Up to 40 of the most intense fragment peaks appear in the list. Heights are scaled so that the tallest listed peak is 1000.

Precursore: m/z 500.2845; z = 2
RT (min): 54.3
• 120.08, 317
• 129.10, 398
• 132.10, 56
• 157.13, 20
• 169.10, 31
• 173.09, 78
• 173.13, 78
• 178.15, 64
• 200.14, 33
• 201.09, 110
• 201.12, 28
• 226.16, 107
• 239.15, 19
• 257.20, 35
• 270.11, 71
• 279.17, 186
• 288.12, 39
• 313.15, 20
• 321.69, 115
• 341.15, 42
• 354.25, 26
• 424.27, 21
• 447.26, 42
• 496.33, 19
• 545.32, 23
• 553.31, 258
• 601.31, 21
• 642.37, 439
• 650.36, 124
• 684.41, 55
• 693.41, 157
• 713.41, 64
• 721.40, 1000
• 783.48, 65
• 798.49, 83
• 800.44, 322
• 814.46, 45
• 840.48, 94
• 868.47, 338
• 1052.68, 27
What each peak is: y1 +L 132.10 | y2 +F 279.17 | y4 +PA 447.26 | b4 424.27 | b5 +E 553.31 | b6 +P 650.36 | b7 +A 721.40 | b8 +F 868.47 | b2-NH3 239.15 | a7 693.41 | a8 840.48 | PA internal 169.10 | immonium F 120.08
Match: VRPAEPAFL, secure
Modified residues: none
Elemental formula: C47H74N12O12
Monoisotopic mass: 998.5549 Da
Bonds covered: 5 of 8
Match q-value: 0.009
Source protein: Uncharacterized protein KIAA1143 (KIAA1143, Q96AT1)
Location: 10-18
Species: Homo sapiens
Likely interfering peptide: AESAPAWRL, 2+, precursor 500.76. Ions: b2 201.09 | b3 288.12 | y4 545.32 | y5 642.37 | y6 713.41 | y7 800.44

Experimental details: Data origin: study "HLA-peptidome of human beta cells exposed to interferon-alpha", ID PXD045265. Derived from Homo sapiens. Sample details: strain: ECN90 beta-cell line; material: pancreatic beta cells; treatment: interferon-alpha; fraction: odd HPLC fractions pool. A protease was not used on the sample before the peptides were measured. Spectrometer: Q Exactive HF.